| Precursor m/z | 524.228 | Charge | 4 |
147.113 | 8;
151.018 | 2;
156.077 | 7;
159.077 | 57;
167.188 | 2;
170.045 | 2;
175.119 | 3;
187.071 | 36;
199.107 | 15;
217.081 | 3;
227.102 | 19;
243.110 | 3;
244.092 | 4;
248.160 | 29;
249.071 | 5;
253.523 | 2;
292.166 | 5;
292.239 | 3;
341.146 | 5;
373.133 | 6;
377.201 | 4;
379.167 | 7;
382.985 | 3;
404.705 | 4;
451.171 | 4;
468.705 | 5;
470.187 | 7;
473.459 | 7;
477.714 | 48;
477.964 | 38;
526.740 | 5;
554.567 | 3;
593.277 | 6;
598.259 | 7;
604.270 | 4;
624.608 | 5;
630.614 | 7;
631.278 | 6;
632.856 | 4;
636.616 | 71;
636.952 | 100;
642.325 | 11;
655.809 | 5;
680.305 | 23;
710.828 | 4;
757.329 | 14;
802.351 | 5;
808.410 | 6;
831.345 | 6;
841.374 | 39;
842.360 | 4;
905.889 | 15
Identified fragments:
y1+ 147.113
y2+ 248.160
y3+ 377.201
y5+ 593.277
y6+ 680.305
y7+ 808.410
y7++ 404.705
y9++ 526.740
y14++ 841.374
y15++ 905.889
y15+++ 604.270
y16+++ 636.616
y16++++ 477.714
b2+ 187.071
y12-H2O++ 710.828
a2+ 159.077
internal EP-CO 199.107
internal SE 217.081
internal EP 227.102
internal EN 244.092
internal PEN 341.146
internal ENE 373.133
internal EPEN 470.187
y16++++ 13C 477.964
y16+++ 13C 636.952
Call: GEPENEEKEEN[Deamidated]KSSEETK, probability 75%; else GEPEN[Deamidated]EEKEENKSSEETK, probability 15%
Protein match: Heterochromatin protein 1-binding protein 3 (HP1BP3, Q5SSJ5)
Residues: 98-115
Organism: Homo sapiens
Measured neutral mass: 2092.883 Da

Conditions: Species: Homo sapiens. Sample conditions: material: peripheral blood mononuclear cell nuclear extract; treatment: none (nuclear proteome); extract: nuclear extract, FASP digest; method: label-free, SAX fractionation; fraction: SAX pH 3. Cleavage enzyme: trypsin. Fragmentation = HCD.